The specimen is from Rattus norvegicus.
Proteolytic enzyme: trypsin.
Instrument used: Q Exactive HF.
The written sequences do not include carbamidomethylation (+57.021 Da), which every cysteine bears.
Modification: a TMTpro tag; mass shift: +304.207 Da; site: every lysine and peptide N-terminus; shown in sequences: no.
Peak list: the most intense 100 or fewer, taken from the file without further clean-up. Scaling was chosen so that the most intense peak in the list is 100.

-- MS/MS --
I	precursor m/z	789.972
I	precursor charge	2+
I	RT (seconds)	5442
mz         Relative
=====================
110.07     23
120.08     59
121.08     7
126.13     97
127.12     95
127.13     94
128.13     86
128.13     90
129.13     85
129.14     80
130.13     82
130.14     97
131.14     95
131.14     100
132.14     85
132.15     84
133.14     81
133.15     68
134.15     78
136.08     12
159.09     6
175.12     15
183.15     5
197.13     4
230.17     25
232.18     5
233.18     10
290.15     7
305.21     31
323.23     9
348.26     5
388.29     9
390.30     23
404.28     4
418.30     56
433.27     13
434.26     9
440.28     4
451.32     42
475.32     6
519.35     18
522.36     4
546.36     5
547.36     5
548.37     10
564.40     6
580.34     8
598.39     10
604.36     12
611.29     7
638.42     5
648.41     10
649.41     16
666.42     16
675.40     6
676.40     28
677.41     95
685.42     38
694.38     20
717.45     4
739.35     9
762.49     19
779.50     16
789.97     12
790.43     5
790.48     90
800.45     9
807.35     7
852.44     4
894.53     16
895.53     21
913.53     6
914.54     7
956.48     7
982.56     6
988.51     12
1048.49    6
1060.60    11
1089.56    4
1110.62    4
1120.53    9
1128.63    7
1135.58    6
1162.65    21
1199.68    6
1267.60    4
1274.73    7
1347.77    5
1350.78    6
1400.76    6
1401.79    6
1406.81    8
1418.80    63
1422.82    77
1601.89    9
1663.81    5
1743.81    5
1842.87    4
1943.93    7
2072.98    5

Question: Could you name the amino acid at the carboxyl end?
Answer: Lysine (K)

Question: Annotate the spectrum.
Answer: imm(F) (120.08); imm(F) M+1 (121.08); tag reporter (126.13); tag reporter (127.12); tag reporter (127.13); tag reporter (128.13); tag reporter (128.13); tag reporter (129.13); tag reporter (129.14); tag reporter (130.13); tag reporter (130.14); tag reporter (131.14); tag reporter (131.14); tag reporter (132.14); tag reporter (132.15); tag reporter (133.14); tag reporter (133.15); tag reporter (134.15); tag ion (305.21); a(1) (390.30); b(1) (418.30); y(1) (451.32); b(2) (519.35); y(2) (598.39); a(3) (638.42); b(3)-H2O (648.41); b(3) (666.42); y(3) (685.42); b(4) (779.50); parent^2 (789.97); y(4) (800.45); b(5) (894.53); y(5)-H2O (895.53); y(5) (913.53); y(5) M+1 (914.54); y(6) (1060.60); b(7)-H2O (1110.62); b(7) (1128.63)

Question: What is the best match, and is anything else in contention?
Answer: LTFLN(deam)SFK - 99%

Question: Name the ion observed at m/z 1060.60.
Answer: The peak at m/z 1060.60 is y(6): the last 6 residues (FLNSFK), charge 1+.

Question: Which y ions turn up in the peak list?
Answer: y1, y2, y3, y4, y5 and y6.